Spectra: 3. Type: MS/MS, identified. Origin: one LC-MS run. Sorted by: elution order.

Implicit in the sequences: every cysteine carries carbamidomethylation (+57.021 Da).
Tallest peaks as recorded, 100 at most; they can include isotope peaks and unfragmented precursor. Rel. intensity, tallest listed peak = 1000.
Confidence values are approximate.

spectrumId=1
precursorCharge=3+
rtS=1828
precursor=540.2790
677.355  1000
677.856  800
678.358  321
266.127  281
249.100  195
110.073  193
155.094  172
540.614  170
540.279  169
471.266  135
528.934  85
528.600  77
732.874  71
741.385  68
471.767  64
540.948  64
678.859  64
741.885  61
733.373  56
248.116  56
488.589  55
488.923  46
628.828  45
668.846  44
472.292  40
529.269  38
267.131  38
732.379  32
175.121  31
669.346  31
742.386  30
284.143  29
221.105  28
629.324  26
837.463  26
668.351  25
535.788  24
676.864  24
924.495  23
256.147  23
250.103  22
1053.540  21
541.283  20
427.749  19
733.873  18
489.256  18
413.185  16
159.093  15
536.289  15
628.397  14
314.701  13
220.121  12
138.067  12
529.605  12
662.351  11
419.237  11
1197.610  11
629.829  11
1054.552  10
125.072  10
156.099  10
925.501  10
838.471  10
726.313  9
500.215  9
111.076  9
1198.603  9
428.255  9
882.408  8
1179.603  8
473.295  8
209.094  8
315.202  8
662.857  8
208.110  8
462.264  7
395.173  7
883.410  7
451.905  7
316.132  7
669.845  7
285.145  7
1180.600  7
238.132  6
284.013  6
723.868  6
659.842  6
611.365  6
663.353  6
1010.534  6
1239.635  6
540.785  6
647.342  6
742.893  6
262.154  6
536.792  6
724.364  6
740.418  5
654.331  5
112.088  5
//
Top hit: HQPWQ[+0.9840]SPERPLSR
ID confidence: 99%
Modifications: deamidation on Q5 | Molecular formula: C71H107N23O21 | Bond coverage: 10 of 12
Fragment annotation:
677.355 y11++
677.856 y11++ isotope
678.358 y11++ 2nd isotope
266.127 b2+
249.100 b2-NH3+
110.073 imm. H
540.614 precursor+++ isotope
540.279 precursor+++
471.266 y8++
732.874 y12-NH3++
741.385 y12++
471.767 y8++ isotope
540.948 precursor+++ 2nd isotope
678.859 y11++ 3rd isotope
741.885 y12++ isotope
733.373 y12-NH3++ isotope
248.116 b2-H2O+
628.828 y10++
668.846 y11-NH3++
472.292 y4+
267.131 b2+ isotope
732.379 y12-H2O++
175.121 y1+
669.346 y11-NH3++ isotope
742.386 y12++ 2nd isotope
284.143 int. PW
629.324 y10++ isotope
837.463 y7-NH3+
668.351 y11-H2O++
535.788 y9++
924.495 y8-NH3+
256.147 int. PW-CO
250.103 b2-NH3+ isotope
1053.540 y9-NH3+
541.283 precursor+++ 3rd isotope
427.749 y7++
733.873 y12-NH3++ 2nd isotope
413.185 int. PWQ[+0.9840]
159.093 imm. W
536.289 y9++ isotope
628.397 y5+
314.701 y5++
419.237 y7-NH3++
629.829 y10++ 2nd isotope
1054.552 y9-NH3+ isotope
925.501 y8-NH3+ isotope
838.471 y7-NH3+ isotope
726.313 int. PWQ[+0.9840]SPE
500.215 int. PWQ[+0.9840]S
111.076 imm. H isotope
428.255 y7++ isotope
473.295 y4+ isotope
315.202 y5++ isotope
462.264 y8-H2O++
451.905 y11+++
316.132 int. WQ[+0.9840]
669.845 y11-NH3++ 2nd isotope
285.145 int. PW isotope
238.132 a2+
611.365 y5-NH3+
742.893 y12++ 3rd isotope
262.154 y2+
536.792 y9++ 2nd isotope
740.418 y6-NH3+
112.088 imm. R-NH3

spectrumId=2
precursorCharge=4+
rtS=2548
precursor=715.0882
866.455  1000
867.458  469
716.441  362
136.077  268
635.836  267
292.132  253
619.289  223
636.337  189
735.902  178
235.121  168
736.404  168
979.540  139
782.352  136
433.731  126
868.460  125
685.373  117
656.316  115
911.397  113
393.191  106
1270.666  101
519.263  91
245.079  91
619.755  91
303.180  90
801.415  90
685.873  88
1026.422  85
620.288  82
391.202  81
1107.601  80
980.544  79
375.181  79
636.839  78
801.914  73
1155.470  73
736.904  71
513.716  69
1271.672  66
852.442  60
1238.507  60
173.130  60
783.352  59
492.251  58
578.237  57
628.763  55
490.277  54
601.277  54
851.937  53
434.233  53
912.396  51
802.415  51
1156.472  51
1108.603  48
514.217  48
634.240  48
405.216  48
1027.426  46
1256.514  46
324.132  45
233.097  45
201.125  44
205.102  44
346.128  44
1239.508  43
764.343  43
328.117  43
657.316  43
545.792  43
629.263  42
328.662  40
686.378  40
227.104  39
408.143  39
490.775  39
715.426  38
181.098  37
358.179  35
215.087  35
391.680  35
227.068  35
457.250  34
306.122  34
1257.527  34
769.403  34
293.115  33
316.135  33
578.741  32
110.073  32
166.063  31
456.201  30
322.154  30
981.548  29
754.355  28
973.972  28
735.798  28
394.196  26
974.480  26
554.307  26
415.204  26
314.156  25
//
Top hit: PHSAPEYEDETMTVYQIPIHSEQR
ID confidence: 99%
Modifications: none | Molecular formula: C124H185N33O43S | Bond coverage: 18 of 23
Fragment annotation:
866.455 y7+
867.458 y7+ isotope
136.077 imm. Y
635.836 y10++
292.132 int. YQ
619.289 b6+
636.337 y10++ isotope
735.902 y12++
235.121 b2+
736.404 y12++ isotope
979.540 y8+
782.352 b7+
433.731 y7++
868.460 y7+ 2nd isotope
685.373 y11++
656.316 y5+
911.397 b8+
393.191 b4+
1270.666 y10+
245.079 int. ED
619.755 b11-H2O++
303.180 y2+
801.415 y13++
685.873 y11++ isotope
1026.422 b9+
620.288 b6+ isotope
391.202 int. VYQ
1107.601 y9+
980.544 y8+ isotope
375.181 b4-H2O+
636.839 y10++ 2nd isotope
801.914 y13++ isotope
1155.470 b10+
736.904 y12++ 2nd isotope
513.716 b9++
1271.672 y10+ isotope
852.442 y14++ isotope
1238.507 b11-H2O+
173.130 int. TV-CO
783.352 b7+ isotope
492.251 int. TVYQ
578.237 b10++
628.763 b11++
490.277 y8++
601.277 b6-H2O+
851.937 y14++
434.233 y7++ isotope
912.396 b8+ isotope
802.415 y13++ 2nd isotope
1156.472 b10+ isotope
1108.603 y9+ isotope
514.217 b9++ isotope
634.240 int. PEYED
405.216 int. YQI
1027.426 b9+ isotope
1256.514 b11+
233.097 int. TM
201.125 int. TV
205.102 int. TM-CO
346.128 int. DET
1239.508 b11-H2O+ isotope
764.343 b7-H2O+
328.117 int. DET-H2O
657.316 y5+ isotope
545.792 y9-NH3++
629.263 b11++ isotope
328.662 y5++
686.378 y11++ 2nd isotope
227.104 int. PE
408.143 int. YED
490.775 y8++ isotope
215.087 int. TM-H2O
391.680 b7++
227.068 int. ED-H2O
457.250 y11+++
1257.527 b11+ isotope
769.403 y6+
293.115 int. EY
578.741 b10++ isotope
110.073 imm. H
456.201 b8++
322.154 b3+
981.548 y8+ 2nd isotope
754.355 a7+
973.972 y16++
735.798 b13-H2O++
394.196 b4+ isotope
974.480 y16++ isotope
554.307 y9++

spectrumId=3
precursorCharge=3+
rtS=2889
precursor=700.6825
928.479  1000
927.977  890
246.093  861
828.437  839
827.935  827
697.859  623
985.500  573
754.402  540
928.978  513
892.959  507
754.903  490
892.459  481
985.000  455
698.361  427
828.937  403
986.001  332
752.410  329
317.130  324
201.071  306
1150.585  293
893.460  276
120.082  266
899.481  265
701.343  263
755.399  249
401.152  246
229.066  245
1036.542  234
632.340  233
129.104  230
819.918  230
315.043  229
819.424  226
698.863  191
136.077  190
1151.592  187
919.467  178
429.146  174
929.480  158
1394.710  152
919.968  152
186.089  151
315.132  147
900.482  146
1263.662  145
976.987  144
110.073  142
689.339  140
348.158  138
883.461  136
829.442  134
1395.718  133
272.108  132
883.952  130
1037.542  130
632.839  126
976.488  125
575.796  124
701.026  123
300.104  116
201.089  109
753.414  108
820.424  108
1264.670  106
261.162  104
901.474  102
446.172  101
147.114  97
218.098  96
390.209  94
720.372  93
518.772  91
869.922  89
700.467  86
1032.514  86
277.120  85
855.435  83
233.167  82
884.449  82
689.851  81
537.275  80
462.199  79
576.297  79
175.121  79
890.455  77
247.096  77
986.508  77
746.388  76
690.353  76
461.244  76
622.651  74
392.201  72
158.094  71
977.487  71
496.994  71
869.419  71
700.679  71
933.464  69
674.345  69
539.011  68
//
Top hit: MNAEFIMLNHFSQRYAK
ID confidence: 99%
Modifications: none | Molecular formula: C94H142N26O25S2 | Bond coverage: 12 of 16
Fragment annotation:
928.479 y15++ isotope
927.977 y15++
246.093 b2+
828.437 y13++ isotope
827.935 y13++
697.859 y11++
985.500 y16++ isotope
754.402 y12++
928.978 y15++ 2nd isotope
892.959 y14++ isotope
754.903 y12++ isotope
892.459 y14++
985.000 y16++
698.361 y11++ isotope
828.937 y13++ 2nd isotope
986.001 y16++ 2nd isotope
752.410 y6+
317.130 b3+
1150.585 y9+
893.460 y14++ 2nd isotope
120.082 imm. F
899.481 y7+
755.399 y12++ 2nd isotope
229.066 b2-NH3+
1036.542 y8+
632.340 y10++
129.104 y1-H2O+
819.424 y13-NH3++
698.863 y11++ 2nd isotope
136.077 imm. Y
1151.592 y9+ isotope
919.467 y15-NH3++
429.146 b4-NH3+
929.480 y15++ 3rd isotope
1394.710 y11+
919.968 y15-NH3++ isotope
186.089 int. NA
315.132 int. NAE
900.482 y7+ isotope
1263.662 y10+
976.987 y16-NH3++ isotope
110.073 imm. H
689.339 y11-NH3++
348.158 int. AEF
883.461 y14-H2O++
829.442 y13++ 3rd isotope
1395.718 y11+ isotope
1037.542 y8+ isotope
632.839 y10++ isotope
976.488 y16-NH3++
575.796 y9++
300.104 b3-NH3+
201.089 int. AE
753.414 y6+ isotope
1264.670 y10+ isotope
261.162 int. FI
446.172 b4+
147.114 y1+
218.098 a2+
390.209 int. EFI
518.772 y8++
277.120 int. EF
233.167 int. FI-CO
462.199 int. NAEF
576.297 y9++ isotope
247.096 b2+ isotope
986.508 y16++ 3rd isotope
461.244 int. AEFI
392.201 int. FIM
158.094 int. NA-CO
977.487 y16-NH3++ 2nd isotope
700.679 precursor+++

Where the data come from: The sample was prepared from Homo sapiens. Cleaved with trypsin. The fragmentation method was HCD.